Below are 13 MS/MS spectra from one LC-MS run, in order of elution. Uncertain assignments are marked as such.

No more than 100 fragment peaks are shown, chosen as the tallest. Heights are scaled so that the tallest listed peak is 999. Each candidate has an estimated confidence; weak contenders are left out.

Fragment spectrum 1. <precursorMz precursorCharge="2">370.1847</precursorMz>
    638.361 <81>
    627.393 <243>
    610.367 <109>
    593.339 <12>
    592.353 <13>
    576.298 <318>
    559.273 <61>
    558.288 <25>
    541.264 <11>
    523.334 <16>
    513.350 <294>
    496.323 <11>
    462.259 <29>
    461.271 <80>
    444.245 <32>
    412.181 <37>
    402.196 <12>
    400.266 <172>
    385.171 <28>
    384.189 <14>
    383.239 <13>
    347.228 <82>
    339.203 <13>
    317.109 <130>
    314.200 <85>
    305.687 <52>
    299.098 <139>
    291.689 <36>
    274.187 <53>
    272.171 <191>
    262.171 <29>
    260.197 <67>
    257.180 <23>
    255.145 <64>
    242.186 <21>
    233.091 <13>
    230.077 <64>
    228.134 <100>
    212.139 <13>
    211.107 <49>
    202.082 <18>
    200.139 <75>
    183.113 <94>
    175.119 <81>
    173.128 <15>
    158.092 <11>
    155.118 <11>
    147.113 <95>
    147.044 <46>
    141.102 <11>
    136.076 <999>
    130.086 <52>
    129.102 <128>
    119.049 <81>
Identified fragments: no ion series assigned
Call: not identified

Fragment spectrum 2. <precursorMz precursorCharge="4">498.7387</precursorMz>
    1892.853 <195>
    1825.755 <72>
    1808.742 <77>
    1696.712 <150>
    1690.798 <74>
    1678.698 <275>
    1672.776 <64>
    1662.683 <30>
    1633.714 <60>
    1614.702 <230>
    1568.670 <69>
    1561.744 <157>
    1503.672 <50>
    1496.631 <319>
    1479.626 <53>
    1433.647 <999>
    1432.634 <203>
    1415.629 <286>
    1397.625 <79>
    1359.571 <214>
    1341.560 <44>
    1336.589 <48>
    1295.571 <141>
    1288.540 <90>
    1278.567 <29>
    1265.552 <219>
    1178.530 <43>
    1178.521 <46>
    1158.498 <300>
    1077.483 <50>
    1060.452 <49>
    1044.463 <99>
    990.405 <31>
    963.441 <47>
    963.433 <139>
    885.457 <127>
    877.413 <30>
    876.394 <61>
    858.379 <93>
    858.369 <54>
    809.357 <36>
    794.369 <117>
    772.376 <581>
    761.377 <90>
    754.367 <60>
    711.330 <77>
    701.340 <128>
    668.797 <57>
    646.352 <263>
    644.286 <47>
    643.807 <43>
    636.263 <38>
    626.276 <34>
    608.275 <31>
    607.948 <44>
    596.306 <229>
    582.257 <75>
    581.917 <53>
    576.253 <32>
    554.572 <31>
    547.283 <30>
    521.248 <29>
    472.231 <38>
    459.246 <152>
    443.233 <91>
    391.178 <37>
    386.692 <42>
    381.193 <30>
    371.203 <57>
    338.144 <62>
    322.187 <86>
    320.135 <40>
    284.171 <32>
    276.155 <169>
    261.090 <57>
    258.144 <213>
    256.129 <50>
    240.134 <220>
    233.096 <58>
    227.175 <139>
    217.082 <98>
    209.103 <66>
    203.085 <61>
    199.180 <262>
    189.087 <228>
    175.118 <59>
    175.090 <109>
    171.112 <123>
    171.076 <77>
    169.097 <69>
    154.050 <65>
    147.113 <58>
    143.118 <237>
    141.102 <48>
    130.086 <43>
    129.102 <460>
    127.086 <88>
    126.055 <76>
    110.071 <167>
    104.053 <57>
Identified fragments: no ion series assigned
Call: no confident match

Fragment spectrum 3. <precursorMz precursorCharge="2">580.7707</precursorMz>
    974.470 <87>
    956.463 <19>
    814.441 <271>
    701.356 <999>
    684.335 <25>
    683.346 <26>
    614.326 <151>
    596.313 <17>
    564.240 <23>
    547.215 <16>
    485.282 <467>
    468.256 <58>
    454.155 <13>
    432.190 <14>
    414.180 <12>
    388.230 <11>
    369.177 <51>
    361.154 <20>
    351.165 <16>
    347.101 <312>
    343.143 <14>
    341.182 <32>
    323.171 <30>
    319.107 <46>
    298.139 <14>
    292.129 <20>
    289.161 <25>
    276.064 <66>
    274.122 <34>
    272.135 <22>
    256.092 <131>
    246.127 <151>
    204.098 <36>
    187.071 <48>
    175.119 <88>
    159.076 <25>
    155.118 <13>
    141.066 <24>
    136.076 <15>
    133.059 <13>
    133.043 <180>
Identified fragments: no ion series assigned
Call: no reliable match

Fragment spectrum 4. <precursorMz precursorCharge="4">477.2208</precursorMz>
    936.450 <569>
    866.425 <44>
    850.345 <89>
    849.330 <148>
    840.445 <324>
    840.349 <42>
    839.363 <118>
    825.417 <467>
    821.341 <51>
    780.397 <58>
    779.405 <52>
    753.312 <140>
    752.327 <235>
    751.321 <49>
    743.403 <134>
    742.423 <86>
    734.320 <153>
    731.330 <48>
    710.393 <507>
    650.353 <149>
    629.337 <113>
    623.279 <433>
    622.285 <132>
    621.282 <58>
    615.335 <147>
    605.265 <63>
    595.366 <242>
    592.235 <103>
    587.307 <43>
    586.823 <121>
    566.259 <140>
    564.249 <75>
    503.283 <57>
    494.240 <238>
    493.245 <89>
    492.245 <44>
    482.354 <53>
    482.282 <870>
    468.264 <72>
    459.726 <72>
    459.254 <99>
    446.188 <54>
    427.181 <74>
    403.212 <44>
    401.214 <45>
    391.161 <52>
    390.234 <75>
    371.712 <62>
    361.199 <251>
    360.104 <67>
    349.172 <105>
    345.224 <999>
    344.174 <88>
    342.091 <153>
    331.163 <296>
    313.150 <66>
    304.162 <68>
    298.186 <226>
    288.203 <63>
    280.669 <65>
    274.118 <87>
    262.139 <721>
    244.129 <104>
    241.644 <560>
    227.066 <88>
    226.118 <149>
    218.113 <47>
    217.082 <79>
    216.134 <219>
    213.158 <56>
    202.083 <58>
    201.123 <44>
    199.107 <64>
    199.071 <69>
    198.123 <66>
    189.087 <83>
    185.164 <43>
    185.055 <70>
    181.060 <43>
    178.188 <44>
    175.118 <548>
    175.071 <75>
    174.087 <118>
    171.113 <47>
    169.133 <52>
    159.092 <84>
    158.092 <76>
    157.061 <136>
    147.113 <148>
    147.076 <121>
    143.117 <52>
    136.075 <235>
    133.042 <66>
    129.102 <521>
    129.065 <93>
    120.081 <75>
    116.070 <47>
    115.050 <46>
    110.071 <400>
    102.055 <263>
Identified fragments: no ion series assigned
Call: unassigned

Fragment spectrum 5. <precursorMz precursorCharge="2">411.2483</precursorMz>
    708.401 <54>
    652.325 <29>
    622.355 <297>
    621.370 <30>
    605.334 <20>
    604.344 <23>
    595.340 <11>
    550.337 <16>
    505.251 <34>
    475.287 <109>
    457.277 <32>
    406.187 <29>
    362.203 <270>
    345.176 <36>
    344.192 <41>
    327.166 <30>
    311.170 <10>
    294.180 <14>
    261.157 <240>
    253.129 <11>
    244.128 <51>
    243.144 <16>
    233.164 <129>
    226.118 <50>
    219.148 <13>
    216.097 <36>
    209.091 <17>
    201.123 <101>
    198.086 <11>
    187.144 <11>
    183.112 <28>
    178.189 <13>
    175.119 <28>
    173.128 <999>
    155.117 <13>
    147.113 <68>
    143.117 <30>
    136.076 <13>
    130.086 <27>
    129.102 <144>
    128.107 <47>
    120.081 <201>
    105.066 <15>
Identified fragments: no ion series assigned
Call: none found

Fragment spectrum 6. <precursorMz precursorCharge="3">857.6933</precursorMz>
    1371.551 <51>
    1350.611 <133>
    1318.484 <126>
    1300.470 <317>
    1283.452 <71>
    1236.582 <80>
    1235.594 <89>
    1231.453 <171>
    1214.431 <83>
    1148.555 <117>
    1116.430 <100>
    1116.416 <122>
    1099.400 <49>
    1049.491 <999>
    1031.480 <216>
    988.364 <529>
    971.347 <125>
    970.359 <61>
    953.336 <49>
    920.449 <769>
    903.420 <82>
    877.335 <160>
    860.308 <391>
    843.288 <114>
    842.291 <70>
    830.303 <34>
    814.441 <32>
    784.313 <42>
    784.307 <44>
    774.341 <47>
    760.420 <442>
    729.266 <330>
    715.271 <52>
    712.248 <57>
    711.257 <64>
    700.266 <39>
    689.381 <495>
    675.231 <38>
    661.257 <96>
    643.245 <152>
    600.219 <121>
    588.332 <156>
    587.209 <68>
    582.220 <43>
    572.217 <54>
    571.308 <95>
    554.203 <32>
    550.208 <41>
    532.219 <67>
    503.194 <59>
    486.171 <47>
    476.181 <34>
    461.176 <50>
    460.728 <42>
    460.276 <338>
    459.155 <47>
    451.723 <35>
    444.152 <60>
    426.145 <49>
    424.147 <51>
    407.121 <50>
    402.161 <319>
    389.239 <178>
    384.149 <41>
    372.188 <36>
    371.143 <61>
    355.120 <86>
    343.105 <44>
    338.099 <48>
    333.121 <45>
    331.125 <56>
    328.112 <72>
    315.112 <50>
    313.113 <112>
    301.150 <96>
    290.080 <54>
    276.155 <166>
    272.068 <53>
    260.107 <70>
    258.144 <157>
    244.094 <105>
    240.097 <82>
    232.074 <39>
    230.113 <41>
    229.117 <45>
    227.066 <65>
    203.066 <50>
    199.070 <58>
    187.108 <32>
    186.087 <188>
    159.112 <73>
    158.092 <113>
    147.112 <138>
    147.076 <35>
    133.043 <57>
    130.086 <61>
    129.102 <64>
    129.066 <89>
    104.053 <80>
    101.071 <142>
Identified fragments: no ion series assigned
Call: no reliable match

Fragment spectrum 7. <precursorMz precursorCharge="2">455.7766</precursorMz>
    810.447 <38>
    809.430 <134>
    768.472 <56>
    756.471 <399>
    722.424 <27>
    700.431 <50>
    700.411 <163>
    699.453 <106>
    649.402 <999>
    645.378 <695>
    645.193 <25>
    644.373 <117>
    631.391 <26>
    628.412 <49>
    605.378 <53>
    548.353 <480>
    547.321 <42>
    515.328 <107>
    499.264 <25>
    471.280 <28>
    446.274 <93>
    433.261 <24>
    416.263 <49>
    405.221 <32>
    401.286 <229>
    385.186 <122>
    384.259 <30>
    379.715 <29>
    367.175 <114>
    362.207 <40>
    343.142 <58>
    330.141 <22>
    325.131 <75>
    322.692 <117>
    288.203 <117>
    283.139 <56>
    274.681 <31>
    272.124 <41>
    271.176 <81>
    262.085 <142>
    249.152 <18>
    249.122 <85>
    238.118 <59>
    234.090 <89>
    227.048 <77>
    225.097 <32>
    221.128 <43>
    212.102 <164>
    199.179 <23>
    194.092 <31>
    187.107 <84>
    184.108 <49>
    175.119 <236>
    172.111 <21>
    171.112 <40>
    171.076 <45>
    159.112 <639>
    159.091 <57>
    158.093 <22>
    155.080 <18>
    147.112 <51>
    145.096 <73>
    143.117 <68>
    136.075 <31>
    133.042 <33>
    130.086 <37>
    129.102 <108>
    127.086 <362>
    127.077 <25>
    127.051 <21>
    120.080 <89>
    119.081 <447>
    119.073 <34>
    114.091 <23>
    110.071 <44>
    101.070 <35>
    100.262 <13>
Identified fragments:
mz,ion
175.119,y(1) +R
515.328,y(5)
628.412,y(6) +I
699.453,y(7) +A
756.471,y(8) +G
155.080,b(2) +GP
212.102,b(3) +G
283.139,b(4) +A
158.093,y(1)-NH3
194.092,b(3)-H2O
127.086,a(2)
184.108,a(3)
Call: GPGAILVAGR (65%)

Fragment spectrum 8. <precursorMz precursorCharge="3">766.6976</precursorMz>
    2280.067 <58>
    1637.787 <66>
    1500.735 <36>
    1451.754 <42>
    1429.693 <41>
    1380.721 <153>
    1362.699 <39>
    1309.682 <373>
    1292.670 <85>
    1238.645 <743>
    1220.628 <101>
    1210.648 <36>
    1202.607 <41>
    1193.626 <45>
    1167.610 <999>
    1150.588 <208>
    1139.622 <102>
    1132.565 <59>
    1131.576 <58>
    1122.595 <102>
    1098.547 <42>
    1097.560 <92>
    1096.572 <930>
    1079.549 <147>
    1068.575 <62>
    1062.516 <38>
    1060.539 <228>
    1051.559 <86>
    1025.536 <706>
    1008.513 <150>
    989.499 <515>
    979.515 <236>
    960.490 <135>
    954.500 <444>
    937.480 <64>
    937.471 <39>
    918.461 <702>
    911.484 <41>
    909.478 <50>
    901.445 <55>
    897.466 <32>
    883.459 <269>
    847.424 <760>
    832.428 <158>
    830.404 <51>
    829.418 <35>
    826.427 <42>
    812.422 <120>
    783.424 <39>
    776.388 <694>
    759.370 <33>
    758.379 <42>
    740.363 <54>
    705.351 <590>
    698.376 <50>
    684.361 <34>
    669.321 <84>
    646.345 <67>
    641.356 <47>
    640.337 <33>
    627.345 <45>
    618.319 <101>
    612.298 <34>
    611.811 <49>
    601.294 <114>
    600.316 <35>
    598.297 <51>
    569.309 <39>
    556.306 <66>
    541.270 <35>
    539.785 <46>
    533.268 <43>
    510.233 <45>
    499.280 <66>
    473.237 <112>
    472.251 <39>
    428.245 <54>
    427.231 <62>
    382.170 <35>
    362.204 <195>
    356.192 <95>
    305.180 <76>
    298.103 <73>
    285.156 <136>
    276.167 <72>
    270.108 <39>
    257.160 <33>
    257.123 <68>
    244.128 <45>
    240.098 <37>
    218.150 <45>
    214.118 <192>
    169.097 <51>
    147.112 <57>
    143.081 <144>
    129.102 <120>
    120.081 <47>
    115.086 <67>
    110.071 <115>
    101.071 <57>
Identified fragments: no ion series assigned
Call: no reliable match
Some peaks fit a peptide that may have been co-isolated: DKLAQQQAAAAAAAAAAASQQGSAK, 3+, precursor 766.73. Ions: y(1) 147.112, y(2) 218.150, b(2) 244.128, y(3) 305.180, y(4) 362.204, b(5) 556.306, y(6) 618.319, y(7) 705.351, y(8) 776.388, b(7) 812.422, y(9) 847.424, b(8) 883.459, y(10) 918.461, b(9) 954.500, y(11) 989.499, b(10) 1025.536, y(12) 1060.539, b(11) 1096.572, y(13) 1131.576, b(12) 1167.610, y(14) 1202.607, b(13) 1238.645, b(14) 1309.682, b(15) 1380.721, b(16) 1451.754

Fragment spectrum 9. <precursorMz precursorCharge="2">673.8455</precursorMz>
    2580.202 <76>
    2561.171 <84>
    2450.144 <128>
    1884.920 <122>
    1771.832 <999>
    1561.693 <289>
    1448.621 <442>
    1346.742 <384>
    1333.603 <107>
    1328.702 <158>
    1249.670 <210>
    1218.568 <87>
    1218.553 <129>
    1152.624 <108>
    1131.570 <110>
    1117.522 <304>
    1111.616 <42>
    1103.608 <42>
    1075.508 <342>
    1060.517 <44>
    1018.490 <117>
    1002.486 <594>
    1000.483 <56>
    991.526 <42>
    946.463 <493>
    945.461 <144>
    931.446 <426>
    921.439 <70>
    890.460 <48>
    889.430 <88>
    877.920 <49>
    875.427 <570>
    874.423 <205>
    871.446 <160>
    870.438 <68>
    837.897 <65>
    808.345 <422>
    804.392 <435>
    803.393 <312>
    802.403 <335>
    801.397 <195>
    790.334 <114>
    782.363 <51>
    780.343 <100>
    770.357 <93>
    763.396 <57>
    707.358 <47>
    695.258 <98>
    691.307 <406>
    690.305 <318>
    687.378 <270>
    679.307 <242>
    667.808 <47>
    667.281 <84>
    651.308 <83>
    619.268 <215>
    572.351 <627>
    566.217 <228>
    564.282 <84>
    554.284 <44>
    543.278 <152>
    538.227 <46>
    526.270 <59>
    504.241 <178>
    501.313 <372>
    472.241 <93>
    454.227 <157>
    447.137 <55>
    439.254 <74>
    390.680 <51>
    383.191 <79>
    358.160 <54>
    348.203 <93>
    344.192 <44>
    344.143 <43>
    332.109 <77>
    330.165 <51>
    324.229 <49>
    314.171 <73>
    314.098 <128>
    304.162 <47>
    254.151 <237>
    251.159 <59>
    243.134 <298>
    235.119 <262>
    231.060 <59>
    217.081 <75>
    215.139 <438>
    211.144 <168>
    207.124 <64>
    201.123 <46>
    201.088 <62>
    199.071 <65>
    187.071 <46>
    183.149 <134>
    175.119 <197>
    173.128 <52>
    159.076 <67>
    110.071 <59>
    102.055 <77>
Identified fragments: no ion series assigned
Call: no confident match

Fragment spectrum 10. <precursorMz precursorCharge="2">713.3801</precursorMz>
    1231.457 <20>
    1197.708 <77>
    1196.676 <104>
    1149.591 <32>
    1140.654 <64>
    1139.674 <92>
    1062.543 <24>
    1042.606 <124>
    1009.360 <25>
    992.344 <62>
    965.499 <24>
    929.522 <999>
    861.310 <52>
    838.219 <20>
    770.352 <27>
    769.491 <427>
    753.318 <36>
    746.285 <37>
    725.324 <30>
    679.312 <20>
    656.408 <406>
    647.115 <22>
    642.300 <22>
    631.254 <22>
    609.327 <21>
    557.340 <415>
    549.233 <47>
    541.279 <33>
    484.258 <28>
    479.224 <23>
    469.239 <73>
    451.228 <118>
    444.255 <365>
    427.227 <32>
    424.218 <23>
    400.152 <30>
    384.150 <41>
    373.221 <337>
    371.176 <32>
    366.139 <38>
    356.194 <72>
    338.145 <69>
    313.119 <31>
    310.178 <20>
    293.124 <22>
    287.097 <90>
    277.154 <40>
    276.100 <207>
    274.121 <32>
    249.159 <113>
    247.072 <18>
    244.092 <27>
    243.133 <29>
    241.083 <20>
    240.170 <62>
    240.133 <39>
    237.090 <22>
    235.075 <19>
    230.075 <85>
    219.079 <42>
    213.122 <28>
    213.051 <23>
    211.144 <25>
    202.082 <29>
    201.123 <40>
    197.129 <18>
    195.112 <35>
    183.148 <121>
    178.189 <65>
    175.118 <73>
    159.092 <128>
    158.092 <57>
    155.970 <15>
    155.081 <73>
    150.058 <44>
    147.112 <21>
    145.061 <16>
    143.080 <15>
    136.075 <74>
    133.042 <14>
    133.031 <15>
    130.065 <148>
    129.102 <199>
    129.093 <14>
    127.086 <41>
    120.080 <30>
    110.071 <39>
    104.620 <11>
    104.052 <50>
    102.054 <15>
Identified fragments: no ion series assigned
Call: no confident match

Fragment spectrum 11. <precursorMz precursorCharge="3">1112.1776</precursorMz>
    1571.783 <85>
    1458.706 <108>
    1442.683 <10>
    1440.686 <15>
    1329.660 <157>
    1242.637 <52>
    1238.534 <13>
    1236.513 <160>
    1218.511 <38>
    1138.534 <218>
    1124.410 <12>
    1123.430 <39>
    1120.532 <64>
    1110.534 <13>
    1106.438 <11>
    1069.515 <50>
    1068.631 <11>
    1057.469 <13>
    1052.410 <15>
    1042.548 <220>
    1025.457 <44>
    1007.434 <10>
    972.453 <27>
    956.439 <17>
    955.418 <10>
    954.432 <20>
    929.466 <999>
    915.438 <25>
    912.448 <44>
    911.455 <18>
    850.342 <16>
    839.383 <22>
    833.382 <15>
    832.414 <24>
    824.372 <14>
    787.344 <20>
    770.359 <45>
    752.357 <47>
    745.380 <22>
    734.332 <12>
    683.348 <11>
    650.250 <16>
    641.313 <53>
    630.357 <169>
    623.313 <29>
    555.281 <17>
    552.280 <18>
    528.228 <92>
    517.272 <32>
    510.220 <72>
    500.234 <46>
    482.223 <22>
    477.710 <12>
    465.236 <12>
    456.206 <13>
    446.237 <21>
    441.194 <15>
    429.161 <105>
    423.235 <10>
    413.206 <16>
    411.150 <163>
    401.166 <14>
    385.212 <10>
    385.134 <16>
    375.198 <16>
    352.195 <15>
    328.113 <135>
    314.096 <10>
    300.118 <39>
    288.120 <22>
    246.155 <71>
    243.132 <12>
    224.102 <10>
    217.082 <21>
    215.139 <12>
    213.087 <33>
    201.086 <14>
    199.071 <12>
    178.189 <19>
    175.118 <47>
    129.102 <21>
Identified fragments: no ion series assigned
Call: no confident match

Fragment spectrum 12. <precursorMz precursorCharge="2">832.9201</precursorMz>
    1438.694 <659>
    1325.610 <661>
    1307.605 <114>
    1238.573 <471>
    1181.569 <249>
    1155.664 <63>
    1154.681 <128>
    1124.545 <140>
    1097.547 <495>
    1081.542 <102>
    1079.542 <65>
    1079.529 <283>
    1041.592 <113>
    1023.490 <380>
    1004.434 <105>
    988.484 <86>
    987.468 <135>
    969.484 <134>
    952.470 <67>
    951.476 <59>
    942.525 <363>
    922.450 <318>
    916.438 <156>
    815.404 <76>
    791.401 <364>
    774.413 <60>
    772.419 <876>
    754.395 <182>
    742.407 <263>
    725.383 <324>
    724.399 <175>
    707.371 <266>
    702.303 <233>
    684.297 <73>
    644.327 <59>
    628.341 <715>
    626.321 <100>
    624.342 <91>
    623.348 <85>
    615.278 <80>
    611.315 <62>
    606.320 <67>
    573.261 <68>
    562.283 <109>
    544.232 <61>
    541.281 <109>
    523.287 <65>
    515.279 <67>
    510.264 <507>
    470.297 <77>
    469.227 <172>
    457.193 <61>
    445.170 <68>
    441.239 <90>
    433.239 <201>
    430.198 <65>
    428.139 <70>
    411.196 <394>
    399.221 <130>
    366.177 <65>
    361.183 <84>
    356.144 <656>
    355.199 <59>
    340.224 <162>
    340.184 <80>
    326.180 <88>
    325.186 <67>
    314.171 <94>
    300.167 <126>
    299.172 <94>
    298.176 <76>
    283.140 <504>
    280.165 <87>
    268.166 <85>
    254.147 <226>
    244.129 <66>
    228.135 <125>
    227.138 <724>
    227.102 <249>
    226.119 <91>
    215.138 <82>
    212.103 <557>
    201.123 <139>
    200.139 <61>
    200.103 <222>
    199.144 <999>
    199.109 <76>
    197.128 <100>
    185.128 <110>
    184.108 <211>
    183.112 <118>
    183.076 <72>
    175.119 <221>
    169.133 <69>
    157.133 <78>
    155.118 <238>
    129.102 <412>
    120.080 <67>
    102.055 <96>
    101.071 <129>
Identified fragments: no ion series assigned
Call: no confident match

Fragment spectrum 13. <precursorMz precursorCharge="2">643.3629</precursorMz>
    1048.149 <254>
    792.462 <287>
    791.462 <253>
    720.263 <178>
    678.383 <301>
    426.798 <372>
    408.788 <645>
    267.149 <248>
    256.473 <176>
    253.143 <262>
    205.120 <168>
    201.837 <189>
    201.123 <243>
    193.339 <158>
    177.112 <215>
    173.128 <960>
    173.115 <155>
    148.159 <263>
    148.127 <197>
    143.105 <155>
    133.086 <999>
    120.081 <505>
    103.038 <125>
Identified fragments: no ion series assigned
Call: not identified

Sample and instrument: The protease here was trypsin. Instrument: Orbitrap Fusion Lumos.